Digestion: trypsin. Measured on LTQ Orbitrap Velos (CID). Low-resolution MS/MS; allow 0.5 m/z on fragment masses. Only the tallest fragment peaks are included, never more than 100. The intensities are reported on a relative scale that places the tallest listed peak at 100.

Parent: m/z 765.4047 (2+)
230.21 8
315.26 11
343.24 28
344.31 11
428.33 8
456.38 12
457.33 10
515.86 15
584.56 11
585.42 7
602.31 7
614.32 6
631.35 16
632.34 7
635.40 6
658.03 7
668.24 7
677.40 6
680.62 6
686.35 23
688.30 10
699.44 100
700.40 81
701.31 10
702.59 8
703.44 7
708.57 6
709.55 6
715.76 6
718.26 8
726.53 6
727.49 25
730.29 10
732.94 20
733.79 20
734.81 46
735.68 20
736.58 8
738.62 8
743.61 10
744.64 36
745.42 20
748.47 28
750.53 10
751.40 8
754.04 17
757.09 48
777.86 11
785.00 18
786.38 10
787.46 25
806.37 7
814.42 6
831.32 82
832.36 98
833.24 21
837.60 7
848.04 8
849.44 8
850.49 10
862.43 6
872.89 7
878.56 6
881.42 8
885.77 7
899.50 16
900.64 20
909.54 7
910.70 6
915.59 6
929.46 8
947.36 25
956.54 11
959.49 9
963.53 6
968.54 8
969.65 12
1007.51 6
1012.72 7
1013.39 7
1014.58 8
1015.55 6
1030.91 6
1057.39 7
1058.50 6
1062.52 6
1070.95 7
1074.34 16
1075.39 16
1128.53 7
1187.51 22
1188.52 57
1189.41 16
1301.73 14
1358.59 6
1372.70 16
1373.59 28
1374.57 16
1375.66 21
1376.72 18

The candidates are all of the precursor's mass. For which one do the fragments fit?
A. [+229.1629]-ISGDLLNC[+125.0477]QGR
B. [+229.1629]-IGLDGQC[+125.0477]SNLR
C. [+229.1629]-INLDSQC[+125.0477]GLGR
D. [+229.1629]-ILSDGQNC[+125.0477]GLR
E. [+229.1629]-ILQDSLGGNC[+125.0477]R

Answer: E
The counts of b and y ions that match are 5 for A, 3 for B, 6 for C, 8 for D and 13 for E.

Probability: 0.99
Interpreted peaks:
y5 631.35
y7 +SL 831.32
y9 +QD 1074.34
y10 +L 1187.51
b1 +[+229.1629]-I 343.24
b2 +L 456.38
b4 +QD 699.44
b5 +S 786.38
b6 +L 899.50
b7 +G 956.54
y7-NH3 814.42
y8-NH3 929.46
y9-NH3 1057.39
b6-H2O 881.42
a1 315.26
a2 428.33
y5 13C 632.34